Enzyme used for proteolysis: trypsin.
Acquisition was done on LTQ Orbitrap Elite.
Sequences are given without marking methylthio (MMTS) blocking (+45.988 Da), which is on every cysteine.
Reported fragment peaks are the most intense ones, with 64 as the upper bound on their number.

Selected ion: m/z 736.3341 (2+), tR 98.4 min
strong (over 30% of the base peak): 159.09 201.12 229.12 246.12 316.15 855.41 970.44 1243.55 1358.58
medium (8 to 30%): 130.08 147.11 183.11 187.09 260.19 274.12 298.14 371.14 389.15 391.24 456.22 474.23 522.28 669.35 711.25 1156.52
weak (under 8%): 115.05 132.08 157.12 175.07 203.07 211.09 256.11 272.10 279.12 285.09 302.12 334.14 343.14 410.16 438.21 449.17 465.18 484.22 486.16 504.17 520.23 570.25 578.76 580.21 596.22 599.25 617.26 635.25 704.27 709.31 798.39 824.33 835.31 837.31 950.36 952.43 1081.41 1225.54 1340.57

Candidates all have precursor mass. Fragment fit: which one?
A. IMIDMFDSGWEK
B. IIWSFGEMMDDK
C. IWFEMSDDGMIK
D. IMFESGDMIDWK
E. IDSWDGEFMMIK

E - IDSWDGEFMMIK.

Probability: 99%
Peaks accounted for:
147.11  y_1+
159.09  imm. W
175.07  int. DS-CO
201.12  a_2+
203.07  int. DS
229.12  b_2+
246.12  int. SW-CO
256.11  int. SW-H2O
260.19  y_2+
274.12  int. SW
279.12  int. FM
298.14  b_3-H2O+
316.15  b_3+
334.14  int. GEF
371.14  int. DSW-H2O
389.15  int. DSW
391.24  y_3+
410.16  int. FMM
449.17  int. DGEF
465.18  int. GEFM
484.22  b_4-H2O+
522.28  y_4+
570.25  y_9-NH3++
578.76  y_9++
599.25  b_5-H2O+
617.26  b_5+
669.35  y_5+
798.39  y_6+
855.41  y_7+
952.43  y_8-H2O+
970.44  y_8+
1156.52  y_9+
1225.54  y_10-H2O+
1243.55  y_10+
1340.57  y_11-H2O+
1358.58  y_11+